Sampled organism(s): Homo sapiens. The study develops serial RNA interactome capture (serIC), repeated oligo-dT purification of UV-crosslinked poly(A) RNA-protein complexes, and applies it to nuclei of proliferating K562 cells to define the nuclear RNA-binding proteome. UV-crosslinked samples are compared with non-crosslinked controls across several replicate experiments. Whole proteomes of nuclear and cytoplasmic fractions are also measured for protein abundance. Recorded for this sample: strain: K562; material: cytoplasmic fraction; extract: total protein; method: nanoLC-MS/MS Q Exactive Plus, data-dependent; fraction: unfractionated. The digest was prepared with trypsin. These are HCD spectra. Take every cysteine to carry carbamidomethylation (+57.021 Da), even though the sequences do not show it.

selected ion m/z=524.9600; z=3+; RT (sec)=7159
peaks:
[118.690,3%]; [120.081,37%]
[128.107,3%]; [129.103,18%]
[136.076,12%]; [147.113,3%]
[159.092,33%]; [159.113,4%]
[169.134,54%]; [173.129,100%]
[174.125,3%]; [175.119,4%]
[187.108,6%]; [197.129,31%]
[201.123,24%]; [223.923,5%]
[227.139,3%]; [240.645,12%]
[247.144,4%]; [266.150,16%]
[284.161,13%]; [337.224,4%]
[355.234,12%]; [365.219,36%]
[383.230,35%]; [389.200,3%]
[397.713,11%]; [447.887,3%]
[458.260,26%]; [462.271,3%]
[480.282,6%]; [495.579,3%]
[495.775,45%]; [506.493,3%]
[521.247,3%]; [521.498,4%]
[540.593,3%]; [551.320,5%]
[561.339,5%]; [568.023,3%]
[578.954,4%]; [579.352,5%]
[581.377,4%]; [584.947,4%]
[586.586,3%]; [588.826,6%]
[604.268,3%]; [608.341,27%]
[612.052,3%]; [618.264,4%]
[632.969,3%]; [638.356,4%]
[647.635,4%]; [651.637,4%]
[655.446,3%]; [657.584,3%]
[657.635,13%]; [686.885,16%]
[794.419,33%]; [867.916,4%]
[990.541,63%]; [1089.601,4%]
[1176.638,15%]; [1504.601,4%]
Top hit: SLPVSVPVWGFKEK (90%)
Modified residues: none | Elemental formula: C76H117N17O19 | Precursor error: -8.3 ppm | Taxon: Homo sapiens
Annotated peaks:
120.081	F immonium
129.103	y1-H2O+
147.113	y1+
159.092	W immonium
159.113	internal VS-CO
169.134	internal PV-CO
173.129	a2+
187.108	internal VS
197.129	internal PV
201.123	b2+
266.150	internal PVS-H2O
284.161	internal PVS
383.230	internal PVSV
389.200	y6-NH3++
397.713	y6++
458.260	y12+++
480.282	internal PVSVP
495.775	y8++
551.320	y4+
579.352	internal PVSVPV
588.826	y10++
608.341	y5+
638.356	y11++
686.885	y12++
794.419	y6+
990.541	y8+
1089.601	y9+
1176.638	y10+